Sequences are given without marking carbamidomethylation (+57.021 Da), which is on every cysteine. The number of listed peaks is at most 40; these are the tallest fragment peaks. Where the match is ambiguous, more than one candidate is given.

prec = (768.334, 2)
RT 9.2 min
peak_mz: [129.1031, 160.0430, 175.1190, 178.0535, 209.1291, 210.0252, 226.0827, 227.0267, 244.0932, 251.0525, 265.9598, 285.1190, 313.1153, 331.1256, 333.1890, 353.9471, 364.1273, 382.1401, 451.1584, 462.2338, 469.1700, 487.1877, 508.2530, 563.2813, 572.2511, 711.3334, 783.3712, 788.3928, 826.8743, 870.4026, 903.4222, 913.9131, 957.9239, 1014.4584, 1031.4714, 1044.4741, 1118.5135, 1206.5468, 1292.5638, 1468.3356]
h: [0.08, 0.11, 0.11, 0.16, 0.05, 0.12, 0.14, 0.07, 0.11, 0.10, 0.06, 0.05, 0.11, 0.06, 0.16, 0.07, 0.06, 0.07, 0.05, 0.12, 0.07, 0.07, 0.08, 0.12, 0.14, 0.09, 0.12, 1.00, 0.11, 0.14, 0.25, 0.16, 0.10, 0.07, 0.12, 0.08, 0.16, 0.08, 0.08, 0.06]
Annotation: 175.1190 (y1) | 333.1890 (y3) | 462.2338 (y4) | 563.2813 (y5) | 788.3928 (y7) | 903.4222 (y8) | 1031.4714 (y9) | 1118.5135 (y10) | 1292.5638 (y12) | 244.0932 (b2) | 331.1256 (b3) | 1014.4584 (y9-17) | 226.0827 (b2-18) | 313.1153 (b3-18) | 487.1877 (b5-18)
Shortlist:
1. ENSSSQDPQTEGTR	confident
Modifications: none
Elemental formula: C58H94N20O29
Explained intensity: 54%
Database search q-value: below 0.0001
Organism: Homo sapiens
Measured neutral mass: 1534.653 Da

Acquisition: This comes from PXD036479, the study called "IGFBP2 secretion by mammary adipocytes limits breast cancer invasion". The sample was taken from Homo sapiens. Sample conditions: material: conditioned medium; extract: GFP-trap immunoprecipitation after DTBP cross-linking. Proteolysis: trypsin. Instrument: Q Exactive HF; fragmentation: HCD.